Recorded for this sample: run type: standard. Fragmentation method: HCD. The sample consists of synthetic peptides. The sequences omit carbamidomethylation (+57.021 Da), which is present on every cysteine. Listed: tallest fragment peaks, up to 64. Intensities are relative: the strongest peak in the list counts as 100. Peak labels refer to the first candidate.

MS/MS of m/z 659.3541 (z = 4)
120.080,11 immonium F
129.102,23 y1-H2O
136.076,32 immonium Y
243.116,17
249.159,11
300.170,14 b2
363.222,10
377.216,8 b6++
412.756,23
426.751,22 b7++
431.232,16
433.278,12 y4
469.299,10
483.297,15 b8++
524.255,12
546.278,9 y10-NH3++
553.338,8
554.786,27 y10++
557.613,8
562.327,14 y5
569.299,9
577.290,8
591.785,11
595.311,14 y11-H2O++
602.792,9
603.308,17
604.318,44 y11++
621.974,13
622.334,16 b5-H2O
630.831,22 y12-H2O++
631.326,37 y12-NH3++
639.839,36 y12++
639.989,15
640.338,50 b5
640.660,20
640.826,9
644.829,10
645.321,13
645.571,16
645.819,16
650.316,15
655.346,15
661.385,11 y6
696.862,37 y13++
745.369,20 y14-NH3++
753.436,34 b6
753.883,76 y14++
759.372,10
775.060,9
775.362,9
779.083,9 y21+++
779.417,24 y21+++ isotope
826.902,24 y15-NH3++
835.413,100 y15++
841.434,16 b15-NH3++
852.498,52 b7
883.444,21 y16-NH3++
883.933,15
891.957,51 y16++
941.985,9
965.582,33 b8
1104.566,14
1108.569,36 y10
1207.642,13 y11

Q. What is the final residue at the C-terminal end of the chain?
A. Lysine, written K.

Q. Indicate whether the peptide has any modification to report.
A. No, there is none to report.

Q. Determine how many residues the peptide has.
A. 23 amino acid residues.

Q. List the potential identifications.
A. IWKPDIVLYNNAVGDFQVEGKTK
Probability correct: 99%

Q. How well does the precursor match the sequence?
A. Expected m/z 659.3536; deviation +0.7 ppm.

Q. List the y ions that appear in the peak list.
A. y4, y5, y6, y10, y11, y12, y13, y14, y15, y16 and y21.

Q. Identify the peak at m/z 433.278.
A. m/z 433.278: y4, the last 4 residues (GKTK), charge 1+.